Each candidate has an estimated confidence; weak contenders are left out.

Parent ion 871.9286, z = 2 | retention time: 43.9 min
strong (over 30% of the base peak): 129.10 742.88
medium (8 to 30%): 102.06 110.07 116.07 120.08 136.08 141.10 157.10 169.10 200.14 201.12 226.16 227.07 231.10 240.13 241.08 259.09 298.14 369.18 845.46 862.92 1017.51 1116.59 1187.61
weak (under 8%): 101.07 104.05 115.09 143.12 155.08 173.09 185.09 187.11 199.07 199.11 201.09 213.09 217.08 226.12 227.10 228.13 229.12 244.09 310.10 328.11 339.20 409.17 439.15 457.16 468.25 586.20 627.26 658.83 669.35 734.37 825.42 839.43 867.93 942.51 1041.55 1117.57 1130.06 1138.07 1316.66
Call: EEPAEAVGDWRKNIE 90%
Mods: none | Chemical formula: C75H115N21O27 | Calculated monoisotopic mass: 1741.8271 Da | Cleavages seen: 6 of 14 | Source protein: Troponin I (B9VJM2) | Protein positions: 145-159 | Residues the ladder does not order: P3-A4, G8-D9, W10-E15
Matched peaks:
102.06	a1
228.13	internal-AVG
231.10	a2
241.08	b2-H2O
259.09	b2
298.14	internal-EPA
369.18	internal-PAEA
409.17	b4-H2O
468.25	internal-PAEAV
627.26	b6
658.83	y11(2+)
734.37	y13-NH3(2+)
742.88	y13(2+)
845.46	y6
862.92	precursor-H2O(2+)
1017.51	y8
1116.59	y9
1187.61	y10
1316.66	y11

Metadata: The sample is from Siniperca chuatsi. Sample conditions: material: fermented fish (Chouguiyu); treatment: spontaneous fermentation; time: 8 days fermentation; extract: peptide extract (0.01 M HCl, ethanol deproteinised). The peptides were measured without protease digestion. Instrument used: Q Exactive HF. Fragmentation used: HCD.